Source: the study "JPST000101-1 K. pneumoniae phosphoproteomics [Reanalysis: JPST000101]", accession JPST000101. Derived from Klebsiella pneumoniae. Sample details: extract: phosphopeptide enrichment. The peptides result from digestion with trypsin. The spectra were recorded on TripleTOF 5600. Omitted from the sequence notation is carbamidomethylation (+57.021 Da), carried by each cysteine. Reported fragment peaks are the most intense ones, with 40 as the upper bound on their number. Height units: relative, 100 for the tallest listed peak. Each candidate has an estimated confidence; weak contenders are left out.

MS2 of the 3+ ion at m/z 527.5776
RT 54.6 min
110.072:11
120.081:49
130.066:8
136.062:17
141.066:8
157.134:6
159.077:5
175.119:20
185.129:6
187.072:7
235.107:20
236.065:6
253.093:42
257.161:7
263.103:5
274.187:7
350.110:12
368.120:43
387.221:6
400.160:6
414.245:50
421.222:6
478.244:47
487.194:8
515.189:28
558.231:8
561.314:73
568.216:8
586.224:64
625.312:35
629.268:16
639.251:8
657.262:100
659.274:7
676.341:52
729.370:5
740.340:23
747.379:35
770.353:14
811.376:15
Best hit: DHDFAAIADFGM(+15.99)VR
Assignment confidence: 0.99
Other contenders: none
Mods: oxidation on M12
Mass error: +1.3 ppm
Intensity explained: 94%
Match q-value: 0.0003
Protein match: Purine nucleoside phosphorylase DeoD-type (deoD, A6THZ9)
Organism: Klebsiella pneumoniae
Order not shown by the fragments: D1-H2
Peak labels: immonium H at 110.072, immonium F at 120.081, int. AI-CO at 157.134, int. AD-CO at 159.077, y1 at 175.119, int. AI at 185.129, int. AD at 187.072, int. DF-CO at 235.107, b2 at 253.093, y2-NH3 at 257.161, int. DF at 263.103, y2 at 274.187, b3-H2O at 350.110, b3 at 368.120, int. HDF at 400.160, y4-CH4SO at 414.245, y3 at 421.222, y4 at 478.244, a4 at 487.194, b4 at 515.189, a5 at 558.231, y5-CH4SO at 561.314, b5-H2O at 568.216, b5 at 586.224, y5 at 625.312, a6 at 629.268, b6-H2O at 639.251, b6 at 657.262, y6-CH4SO at 676.341, y6 at 740.340, y7-CH4SO at 747.379, b7 at 770.353, y7 at 811.376